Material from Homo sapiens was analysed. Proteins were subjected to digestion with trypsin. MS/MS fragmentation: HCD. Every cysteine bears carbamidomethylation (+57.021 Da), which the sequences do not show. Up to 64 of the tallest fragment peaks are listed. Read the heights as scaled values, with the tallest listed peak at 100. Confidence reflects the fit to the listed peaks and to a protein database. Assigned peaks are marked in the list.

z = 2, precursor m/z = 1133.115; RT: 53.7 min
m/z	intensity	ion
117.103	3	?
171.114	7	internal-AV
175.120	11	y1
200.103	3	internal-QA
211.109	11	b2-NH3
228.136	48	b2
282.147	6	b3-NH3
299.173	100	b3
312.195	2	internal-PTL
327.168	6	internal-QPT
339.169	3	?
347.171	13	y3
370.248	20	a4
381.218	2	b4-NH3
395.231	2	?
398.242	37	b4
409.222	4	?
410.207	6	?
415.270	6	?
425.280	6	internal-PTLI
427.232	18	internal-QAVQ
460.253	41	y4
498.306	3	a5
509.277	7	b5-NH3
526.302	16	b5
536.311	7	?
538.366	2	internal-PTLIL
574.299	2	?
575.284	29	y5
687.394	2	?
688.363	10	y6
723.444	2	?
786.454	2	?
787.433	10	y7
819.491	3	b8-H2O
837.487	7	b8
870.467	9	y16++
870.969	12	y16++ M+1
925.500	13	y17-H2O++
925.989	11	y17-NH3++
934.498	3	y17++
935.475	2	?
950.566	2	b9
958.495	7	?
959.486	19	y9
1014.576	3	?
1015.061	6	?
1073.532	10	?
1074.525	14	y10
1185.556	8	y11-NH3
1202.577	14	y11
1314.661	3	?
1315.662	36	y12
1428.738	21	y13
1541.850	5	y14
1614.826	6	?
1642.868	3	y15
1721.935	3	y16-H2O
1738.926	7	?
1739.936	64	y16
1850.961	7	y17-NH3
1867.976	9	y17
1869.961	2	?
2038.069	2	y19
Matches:
1. VQAVQPTLILQDGDVIN[Deamidated]LGDR (prob. 0.99)
Modified residues: deamidation on N17
Calculated monoisotopic mass: 2264.2012 Da
Intensity explained: 89%
Cleavages seen: 17 of 20
Species: Homo sapiens
Precursor neutral mass: 2264.215 Da
Order not fixed by the main ion series: V1-Q2, G13-D14, G19-D20